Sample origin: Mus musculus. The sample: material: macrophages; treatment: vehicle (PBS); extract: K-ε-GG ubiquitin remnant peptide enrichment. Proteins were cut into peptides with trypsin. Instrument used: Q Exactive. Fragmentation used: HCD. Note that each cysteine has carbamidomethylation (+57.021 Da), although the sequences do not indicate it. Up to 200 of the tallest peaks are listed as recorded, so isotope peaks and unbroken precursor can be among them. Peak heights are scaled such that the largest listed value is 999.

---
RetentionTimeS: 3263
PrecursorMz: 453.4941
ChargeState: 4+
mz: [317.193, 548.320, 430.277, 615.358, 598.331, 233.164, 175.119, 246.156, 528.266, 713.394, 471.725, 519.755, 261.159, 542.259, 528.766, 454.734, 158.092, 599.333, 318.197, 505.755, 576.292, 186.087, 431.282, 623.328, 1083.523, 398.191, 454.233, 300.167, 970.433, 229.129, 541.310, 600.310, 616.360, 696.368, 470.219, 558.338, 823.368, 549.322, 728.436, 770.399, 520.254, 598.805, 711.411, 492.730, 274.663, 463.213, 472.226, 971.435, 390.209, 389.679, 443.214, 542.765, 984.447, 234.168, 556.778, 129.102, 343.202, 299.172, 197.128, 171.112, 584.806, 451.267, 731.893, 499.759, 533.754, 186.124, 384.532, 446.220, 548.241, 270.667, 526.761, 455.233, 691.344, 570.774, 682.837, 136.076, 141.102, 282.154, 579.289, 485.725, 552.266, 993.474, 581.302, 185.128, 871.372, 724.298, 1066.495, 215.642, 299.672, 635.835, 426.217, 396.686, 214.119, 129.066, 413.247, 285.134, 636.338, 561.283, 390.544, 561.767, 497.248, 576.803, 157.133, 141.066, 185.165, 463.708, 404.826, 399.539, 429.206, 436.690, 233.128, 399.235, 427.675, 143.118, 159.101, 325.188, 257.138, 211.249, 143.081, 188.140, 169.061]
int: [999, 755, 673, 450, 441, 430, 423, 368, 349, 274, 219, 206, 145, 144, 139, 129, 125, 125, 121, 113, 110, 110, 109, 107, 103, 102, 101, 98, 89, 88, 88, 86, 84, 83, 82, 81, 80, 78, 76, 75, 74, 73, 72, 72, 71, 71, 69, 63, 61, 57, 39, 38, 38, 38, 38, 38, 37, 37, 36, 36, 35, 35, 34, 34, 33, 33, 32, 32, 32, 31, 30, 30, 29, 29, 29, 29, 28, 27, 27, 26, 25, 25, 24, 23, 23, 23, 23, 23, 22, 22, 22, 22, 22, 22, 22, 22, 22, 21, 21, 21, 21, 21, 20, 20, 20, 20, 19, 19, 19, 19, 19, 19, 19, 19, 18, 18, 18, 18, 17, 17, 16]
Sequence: LFDDHK[+114.0429]NVLGQLAAR, 99%
Formula: C79H127N25O24
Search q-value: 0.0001
Observed mass: 1809.947 Da
Stretches of unproven order: L1-F2, D3-N7
Peak assignments: [(175.119, "y1"), (246.156, "y2"), (317.193, "y3"), (159.101, "y3(2+)"), (430.277, "y4"), (215.642, "y4(2+)"), (558.338, "y5"), (615.358, "y6"), (728.436, "y7"), (261.159, "b2"), (984.447, "b7"), (492.730, "b7(2+)"), (1083.523, "b8"), (542.259, "b8(2+)"), (598.805, "b9(2+)"), (399.539, "b9(3+)"), (691.344, "b11(2+)"), (158.092, "y1-NH3"), (229.129, "y2-NH3"), (300.167, "y3-NH3"), (413.247, "y4-NH3"), (541.310, "y5-NH3"), (598.331, "y6-NH3"), (711.411, "y7-NH3"), (1066.495, "b8-NH3"), (533.754, "b8-NH3(2+)"), (682.837, "b11-NH3(2+)"), (233.164, "a2"), (143.081, "AA internal"), (143.118, "LG-CO internal"), (157.133, "LA-CO internal"), (171.112, "LG internal"), (185.128, "LA internal"), (186.087, "GQ internal"), (186.124, "NV-CO internal"), (214.119, "NV internal"), (299.172, "LGQ internal"), (234.168, "a2 13C"), (318.197, "y3 13C"), (431.282, "y4 13C"), (542.765, "b8(2+) 13C"), (599.333, "y6-NH3 13C"), (616.360, "y6 13C")]